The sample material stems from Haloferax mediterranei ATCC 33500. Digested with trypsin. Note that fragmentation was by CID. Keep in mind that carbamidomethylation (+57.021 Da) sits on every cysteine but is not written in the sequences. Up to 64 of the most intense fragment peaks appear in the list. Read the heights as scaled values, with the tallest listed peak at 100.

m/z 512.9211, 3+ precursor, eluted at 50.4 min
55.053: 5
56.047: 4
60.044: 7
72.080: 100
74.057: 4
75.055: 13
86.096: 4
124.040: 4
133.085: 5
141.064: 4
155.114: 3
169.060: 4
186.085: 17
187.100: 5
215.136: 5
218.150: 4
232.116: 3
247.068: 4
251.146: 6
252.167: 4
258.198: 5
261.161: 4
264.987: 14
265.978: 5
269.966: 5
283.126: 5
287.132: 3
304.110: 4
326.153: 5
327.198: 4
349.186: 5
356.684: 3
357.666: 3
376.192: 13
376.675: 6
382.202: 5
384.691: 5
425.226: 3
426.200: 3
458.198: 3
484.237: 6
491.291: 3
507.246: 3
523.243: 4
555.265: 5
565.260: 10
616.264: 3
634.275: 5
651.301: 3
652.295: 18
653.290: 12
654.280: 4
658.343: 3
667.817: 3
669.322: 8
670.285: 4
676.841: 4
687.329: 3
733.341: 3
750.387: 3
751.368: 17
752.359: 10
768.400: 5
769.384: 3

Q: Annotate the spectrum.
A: 218.150 is y2 | 349.186 is y3 | 565.260 is y5 | 652.295 is y6 | 751.368 is y7 | 376.192 is y7 2+ | 186.085 is b2 | 287.132 is b3 | 687.329 is b7 | 634.275 is y6-H2O | 733.341 is y7-H2O | 667.817 is y13-NH3 2+ | 169.060 is b2-NH3 | 382.202 is b4-H2O | 669.322 is b7-H2O | 768.400 is b8-H2O | 769.384 is b8-NH3 | 507.246 is precursor-NH3 3+ | 60.044 is S immonium | 72.080 is V immonium | 86.096 is L/I immonium

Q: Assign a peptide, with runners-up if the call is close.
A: GQTLEGTVVSTDMAK, probability 99%

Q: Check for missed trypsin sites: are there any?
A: There are none.

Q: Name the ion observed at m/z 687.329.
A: The peak at m/z 687.329 is assigned to b7, which represents the first 7 residues (GQTLEGT), charge 1+.